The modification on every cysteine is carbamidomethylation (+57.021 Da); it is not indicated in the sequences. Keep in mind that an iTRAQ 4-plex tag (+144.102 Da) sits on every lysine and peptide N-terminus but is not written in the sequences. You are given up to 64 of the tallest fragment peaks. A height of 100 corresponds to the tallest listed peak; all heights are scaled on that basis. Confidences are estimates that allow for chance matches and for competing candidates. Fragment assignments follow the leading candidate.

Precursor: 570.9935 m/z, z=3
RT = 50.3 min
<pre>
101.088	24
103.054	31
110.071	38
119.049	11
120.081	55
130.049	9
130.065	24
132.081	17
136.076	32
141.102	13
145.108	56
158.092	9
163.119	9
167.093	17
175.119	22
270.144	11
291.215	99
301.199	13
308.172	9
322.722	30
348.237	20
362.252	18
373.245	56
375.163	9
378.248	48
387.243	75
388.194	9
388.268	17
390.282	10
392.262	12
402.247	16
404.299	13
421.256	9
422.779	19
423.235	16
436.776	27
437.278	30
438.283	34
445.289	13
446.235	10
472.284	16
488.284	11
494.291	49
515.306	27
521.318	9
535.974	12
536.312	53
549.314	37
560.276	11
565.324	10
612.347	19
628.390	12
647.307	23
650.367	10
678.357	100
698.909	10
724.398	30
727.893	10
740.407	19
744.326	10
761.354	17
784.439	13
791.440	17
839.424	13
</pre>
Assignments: y_1+ +R (175.119), y_3+ +TF (423.235), y_4+ +L (536.312), y_6+ +ST (724.398), y_7+ +D (839.424), b_3++ +IKN (322.722), b_4++ +E (387.243), b_5++ +V (436.776), b_6++ +D (494.291), y_1-NH3+ (158.092), parent-NH3+++ (565.324), immonium F (120.081), intact tag (145.108), b_5++ isotope (437.278)
Best hit: IKNEVDSTLTFR (99%)
Mods: only the fixed ones; Chemical formula: C70[13C]6H127N19[15N]2O23; Monoisotopic mass: 1709.9556 Da; Intensity explained: 31%; Bond coverage: 7 of 11; Protein: Succinate dehydrogenase [ubiquinone] iron-sulfur subunit, mitochondrial (SDHB, P21912); Taxon: Homo sapiens

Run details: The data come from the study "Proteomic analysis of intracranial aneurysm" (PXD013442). The specimen is from Homo sapiens. Recorded for this sample: material: brain vessel tissue; groups in itraq mix: control and three intracranial aneurysm subgroups (pooled). Proteolysis: trypsin. Spectra from LTQ Orbitrap, fragmentation method HCD.